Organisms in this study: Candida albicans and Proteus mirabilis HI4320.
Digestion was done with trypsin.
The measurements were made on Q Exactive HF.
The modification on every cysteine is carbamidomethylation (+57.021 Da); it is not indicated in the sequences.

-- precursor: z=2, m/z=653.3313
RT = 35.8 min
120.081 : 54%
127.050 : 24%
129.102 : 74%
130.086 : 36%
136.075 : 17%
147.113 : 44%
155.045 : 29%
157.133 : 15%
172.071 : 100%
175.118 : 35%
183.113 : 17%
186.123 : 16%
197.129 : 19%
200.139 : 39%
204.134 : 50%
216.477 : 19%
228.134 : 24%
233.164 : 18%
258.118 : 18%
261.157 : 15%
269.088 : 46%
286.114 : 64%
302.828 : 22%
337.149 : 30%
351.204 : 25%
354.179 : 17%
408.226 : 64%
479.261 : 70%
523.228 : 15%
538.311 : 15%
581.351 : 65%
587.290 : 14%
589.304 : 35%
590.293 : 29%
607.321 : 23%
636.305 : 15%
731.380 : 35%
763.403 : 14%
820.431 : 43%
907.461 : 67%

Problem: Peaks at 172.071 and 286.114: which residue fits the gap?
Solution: Gap 114.043: asparagine (N), residue mass 114.043.

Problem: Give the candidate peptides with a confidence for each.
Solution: {"GNNLSGGVQAGFGK": 0.99}

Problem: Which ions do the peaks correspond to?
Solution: y1 = 147.113, y2 = 204.134, y3 = 351.204, y4 = 408.226, y5 = 479.261, y6 = 607.321, y8 = 763.403, y9 = 820.431, y10 = 907.461, b2 = 172.071, b3 = 286.114, y1-H2O = 129.102, y1-NH3 = 130.086, y2-H2O = 186.123, y6-NH3 = 590.293, b2-NH3 = 155.045, b3-NH3 = 269.088, a3 = 258.118, internal-NL-CO = 200.139, internal-NL = 228.134, F immonium = 120.081

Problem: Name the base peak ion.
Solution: m/z 172.071, ion b2, the first 2 residues (GN), charge 1+.